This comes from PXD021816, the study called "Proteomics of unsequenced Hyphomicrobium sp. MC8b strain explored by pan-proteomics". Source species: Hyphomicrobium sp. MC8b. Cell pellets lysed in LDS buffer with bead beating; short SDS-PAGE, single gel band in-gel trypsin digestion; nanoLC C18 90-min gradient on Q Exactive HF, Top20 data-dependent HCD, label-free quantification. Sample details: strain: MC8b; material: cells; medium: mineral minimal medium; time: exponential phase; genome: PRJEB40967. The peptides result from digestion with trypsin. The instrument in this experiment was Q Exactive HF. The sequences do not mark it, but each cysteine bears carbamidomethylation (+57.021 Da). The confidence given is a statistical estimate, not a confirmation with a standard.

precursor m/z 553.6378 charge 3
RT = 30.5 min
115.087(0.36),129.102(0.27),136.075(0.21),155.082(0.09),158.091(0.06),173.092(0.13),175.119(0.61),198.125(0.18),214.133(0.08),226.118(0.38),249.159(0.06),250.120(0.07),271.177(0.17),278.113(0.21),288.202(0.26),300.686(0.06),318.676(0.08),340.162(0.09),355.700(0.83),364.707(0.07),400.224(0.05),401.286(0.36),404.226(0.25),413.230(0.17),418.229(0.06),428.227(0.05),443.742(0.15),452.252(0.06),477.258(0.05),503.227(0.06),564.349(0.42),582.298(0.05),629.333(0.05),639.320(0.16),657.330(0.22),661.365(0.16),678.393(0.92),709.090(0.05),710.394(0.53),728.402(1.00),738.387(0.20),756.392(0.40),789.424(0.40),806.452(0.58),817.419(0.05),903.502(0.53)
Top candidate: EAKRDGVPQNYILR, probability 99%
Error: +0.9 ppm; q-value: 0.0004; Neutral mass: 1657.892 Da; Residues whose order the peaks leave open: E1-G6
Ions assigned:
| m/z | ion |
|---|---|
| 175.119 | y1 |
| 288.202 | y2 |
| 401.286 | y3 |
| 564.349 | y4 |
| 678.393 | y5 |
| 806.452 | y6 |
| 903.502 | y7 |
| 452.252 | y7++ |
| 657.330 | b6 |
| 756.392 | b7 |
| 158.091 | y1-NH3 |
| 271.177 | y2-NH3 |
| 661.365 | y5-NH3 |
| 789.424 | y6-NH3 |
| 443.742 | y7-NH3++ |
| 582.298 | b5-H2O |
| 639.320 | b6-H2O |
| 738.387 | b7-H2O |
| 418.229 | b8-H2O++ |
| 173.092 | a2 |
| 629.333 | a6 |
| 728.402 | a7 |
| 198.125 | internal PQ-CO |
| 226.118 | internal PQ |
| 250.120 | internal NY-CO |
| 278.113 | internal NY |
| 340.162 | internal PQN |
| 428.227 | internal RDGV |
| 503.227 | internal PQNY |
| 136.075 | immonium Y |